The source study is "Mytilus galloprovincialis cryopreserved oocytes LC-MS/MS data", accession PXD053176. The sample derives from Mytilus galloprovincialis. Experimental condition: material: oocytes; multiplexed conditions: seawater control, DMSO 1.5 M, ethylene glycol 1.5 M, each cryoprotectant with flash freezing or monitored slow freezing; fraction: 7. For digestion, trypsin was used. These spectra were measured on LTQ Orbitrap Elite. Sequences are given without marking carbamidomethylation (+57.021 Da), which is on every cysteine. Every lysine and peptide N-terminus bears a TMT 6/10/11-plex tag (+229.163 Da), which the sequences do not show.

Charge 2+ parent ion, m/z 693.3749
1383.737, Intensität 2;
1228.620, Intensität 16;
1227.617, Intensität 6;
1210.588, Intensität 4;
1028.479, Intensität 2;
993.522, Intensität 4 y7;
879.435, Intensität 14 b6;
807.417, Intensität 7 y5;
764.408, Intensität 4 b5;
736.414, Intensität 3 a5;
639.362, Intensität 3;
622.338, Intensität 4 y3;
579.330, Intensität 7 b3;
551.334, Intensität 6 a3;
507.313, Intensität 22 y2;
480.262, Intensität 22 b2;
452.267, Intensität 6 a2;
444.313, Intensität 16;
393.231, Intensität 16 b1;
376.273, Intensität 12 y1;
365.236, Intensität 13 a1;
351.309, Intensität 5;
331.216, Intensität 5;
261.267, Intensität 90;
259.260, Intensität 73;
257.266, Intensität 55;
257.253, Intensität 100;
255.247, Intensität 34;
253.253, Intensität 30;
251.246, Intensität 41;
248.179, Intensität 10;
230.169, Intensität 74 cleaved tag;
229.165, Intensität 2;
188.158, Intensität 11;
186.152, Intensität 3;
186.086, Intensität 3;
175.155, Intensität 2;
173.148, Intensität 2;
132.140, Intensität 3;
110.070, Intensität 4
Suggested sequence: YSVNADMK, probability 99%
Molecular formula: C55[13C]8H102N12[15N]2O18S | Calculated monoisotopic mass: 1384.7426 Da | Precursor mass error: -5.3 ppm | Bond coverage: 6 of 7 | Observed mass: 1384.735 Da | Residues the ladder does not order: N4-A5